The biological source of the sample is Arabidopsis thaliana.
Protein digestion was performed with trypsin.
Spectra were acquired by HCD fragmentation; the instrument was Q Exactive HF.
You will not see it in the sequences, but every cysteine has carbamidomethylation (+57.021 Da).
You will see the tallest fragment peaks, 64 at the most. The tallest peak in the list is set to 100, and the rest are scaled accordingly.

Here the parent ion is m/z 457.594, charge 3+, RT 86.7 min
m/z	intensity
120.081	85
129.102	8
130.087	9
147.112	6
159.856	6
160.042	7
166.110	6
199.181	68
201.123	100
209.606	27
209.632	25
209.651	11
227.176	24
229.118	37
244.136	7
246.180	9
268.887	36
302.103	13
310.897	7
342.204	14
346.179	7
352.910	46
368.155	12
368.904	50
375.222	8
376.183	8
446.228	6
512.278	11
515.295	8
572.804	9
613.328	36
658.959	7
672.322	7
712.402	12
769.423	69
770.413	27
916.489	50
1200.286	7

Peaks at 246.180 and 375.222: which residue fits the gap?
The spacing comes out at 129.042. That corresponds to glutamate (E), residue mass 129.043.

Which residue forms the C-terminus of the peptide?
The residue is lysine (K).

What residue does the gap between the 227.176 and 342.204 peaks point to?
Difference 115.028, in line with aspartate (D) (residue mass 115.027).

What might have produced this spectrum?
1. ILDLFGVTHEVK 99%

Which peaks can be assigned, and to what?
y1 = 147.11, y2 = 246.18, y3 = 375.22, y4 = 512.28, y5 = 613.33, y6 = 712.40, y7 = 769.42, y8 = 916.49, y9^2 = 515.30, y10^2 = 572.80, b2 = 227.18, b3 = 342.20, y1-18 = 129.10, y1-17 = 130.09, a2 = 199.18, int VT = 201.12, int LD = 229.12, int THE = 368.16, F immonium = 120.08